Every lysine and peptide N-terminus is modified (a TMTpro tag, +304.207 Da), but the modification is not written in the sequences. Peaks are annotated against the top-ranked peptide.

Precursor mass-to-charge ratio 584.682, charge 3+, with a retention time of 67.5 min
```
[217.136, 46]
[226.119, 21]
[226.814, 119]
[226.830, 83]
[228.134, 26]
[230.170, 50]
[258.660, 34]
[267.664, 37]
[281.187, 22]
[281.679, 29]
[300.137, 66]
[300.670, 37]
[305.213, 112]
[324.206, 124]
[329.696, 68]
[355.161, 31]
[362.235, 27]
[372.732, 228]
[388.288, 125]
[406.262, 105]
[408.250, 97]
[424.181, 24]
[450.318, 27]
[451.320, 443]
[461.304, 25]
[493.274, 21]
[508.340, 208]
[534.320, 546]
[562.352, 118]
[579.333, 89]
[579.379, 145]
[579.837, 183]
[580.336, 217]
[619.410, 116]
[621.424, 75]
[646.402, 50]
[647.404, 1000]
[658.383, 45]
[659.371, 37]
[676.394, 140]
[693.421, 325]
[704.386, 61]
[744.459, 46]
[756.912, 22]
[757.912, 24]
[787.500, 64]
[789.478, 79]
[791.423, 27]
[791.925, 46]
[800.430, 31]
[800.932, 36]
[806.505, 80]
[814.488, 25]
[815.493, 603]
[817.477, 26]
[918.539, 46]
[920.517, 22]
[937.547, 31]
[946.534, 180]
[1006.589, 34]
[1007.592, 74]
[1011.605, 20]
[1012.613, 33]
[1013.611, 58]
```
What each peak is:
m/z 451.320: y1 +K
m/z 579.379: y2 +Q
m/z 693.421: y3 +N
m/z 806.505: y4 +L
m/z 937.547: y5 +M
m/z 406.262: b1 +T
m/z 534.320: b2 +Q
m/z 647.404: b3 +L
m/z 744.459: b4 +P
m/z 815.493: b5 +A
m/z 946.534: b6 +M
m/z 562.352: y2-NH3
m/z 281.679: y2-NH3++
m/z 676.394: y3-NH3
m/z 789.478: y4-NH3
m/z 920.517: y5-NH3
m/z 619.410: a3
m/z 787.500: a5
m/z 918.539: a6
m/z 228.134: LN internal
m/z 300.137: PAM internal
m/z 305.213: whole tag
What it could be:
1. TQLPAMLNQK	0.99
Modifications: only the fixed ones; Cleavages seen: 9 of 9; Source protein: DUF4403 family protein (Bd2538, Q6MK73); Location: 289-298; Species: Bdellovibrio bacteriovorus; Observed mass: 1751.024 Da

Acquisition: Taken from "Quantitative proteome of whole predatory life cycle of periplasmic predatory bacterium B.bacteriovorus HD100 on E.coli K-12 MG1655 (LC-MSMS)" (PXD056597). In terms of species, the sample is from Bdellovibrio bacteriovorus HD100. The digest was prepared with trypsin. The measurements were made on Orbitrap Fusion Lumos.